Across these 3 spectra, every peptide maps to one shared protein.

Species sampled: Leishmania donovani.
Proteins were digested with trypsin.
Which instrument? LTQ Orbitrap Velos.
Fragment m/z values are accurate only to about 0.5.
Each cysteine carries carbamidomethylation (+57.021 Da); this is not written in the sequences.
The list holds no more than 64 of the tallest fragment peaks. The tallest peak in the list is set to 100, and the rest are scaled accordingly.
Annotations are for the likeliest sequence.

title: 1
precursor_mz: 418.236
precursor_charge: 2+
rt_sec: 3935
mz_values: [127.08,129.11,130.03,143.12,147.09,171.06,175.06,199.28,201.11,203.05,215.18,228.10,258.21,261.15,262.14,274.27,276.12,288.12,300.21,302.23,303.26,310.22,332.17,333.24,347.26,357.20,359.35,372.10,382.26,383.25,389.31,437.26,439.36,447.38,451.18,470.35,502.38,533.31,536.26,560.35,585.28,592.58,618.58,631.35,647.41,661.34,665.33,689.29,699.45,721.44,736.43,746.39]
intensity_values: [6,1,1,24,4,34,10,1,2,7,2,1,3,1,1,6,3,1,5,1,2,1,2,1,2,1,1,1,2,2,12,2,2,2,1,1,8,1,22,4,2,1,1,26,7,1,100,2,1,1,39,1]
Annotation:
  665.33 y5
  736.43 y6
  171.06 b2
  143.12 a2
  536.26 y4
  389.31 y3
  647.41 y5-H2O
  300.21 b3
  147.09 y1
  560.35 b5
  258.21 y2-H2O
  276.12 y2
  447.38 b4
Sequence: VAEFLEK
Confidence: very strong

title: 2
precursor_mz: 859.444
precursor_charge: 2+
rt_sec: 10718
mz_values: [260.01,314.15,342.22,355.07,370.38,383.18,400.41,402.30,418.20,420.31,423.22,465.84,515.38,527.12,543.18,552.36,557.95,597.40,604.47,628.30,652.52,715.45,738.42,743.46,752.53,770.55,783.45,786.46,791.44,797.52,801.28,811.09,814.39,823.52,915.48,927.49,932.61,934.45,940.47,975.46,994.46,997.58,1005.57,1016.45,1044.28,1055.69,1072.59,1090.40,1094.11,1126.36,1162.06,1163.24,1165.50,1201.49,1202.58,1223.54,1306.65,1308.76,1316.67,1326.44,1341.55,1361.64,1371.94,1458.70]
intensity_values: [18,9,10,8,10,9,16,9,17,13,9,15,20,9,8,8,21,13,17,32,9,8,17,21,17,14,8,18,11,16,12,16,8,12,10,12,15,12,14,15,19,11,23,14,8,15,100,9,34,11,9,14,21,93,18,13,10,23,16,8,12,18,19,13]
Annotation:
  1072.59 y10
  1201.49 y11
  628.30 y6 or b6-H2O
  743.46 y7
  515.38 y5
  1371.94 y13
  1202.58 y11 isotope
  260.01 y2
  1316.67 b12
  975.46 b9
  940.47 y9-NH3
  1458.70 b14
  402.30 y4
  1090.40 b10
  314.15 y3-NH3
Sequence: VSCGIEDVDDLIAALK
Confidence: very strong

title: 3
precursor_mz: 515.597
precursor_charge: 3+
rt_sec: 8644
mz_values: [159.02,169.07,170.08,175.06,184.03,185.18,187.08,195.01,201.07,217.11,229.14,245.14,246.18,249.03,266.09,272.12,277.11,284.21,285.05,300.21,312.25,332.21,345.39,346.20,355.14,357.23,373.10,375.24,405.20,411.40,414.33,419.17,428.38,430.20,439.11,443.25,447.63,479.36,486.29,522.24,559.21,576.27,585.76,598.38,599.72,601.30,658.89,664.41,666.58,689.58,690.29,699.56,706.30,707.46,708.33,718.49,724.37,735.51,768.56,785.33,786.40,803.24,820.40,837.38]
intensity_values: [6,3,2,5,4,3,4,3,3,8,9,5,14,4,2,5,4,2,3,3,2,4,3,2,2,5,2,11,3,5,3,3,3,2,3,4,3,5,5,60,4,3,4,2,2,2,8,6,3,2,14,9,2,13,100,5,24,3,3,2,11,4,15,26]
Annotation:
  708.33 y5
  522.24 y4
  837.38 b8
  724.37 b7
  820.40 b8-NH3
  690.29 y5-H2O
  246.18 y2
  375.24 y3
  229.14 b2
  658.89 y11 2+
  159.02 imm. W
  357.23 y3-H2O
  585.76 b10 2+
  201.07 a2
  419.17 b8 2+
Sequence: NNLHGGMLWFEVK
Confidence: very strong

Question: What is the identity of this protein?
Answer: plant cystathionine gamma-synthase (CGC20_15095, A0A3S7X9N0).

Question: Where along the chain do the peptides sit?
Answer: VAEFLEK (284-290), NNLHGGMLWFEVK (317-329), VSCGIEDVDDLIAALK (387-402).

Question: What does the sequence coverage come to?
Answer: Covered residues: 36/409 (9%).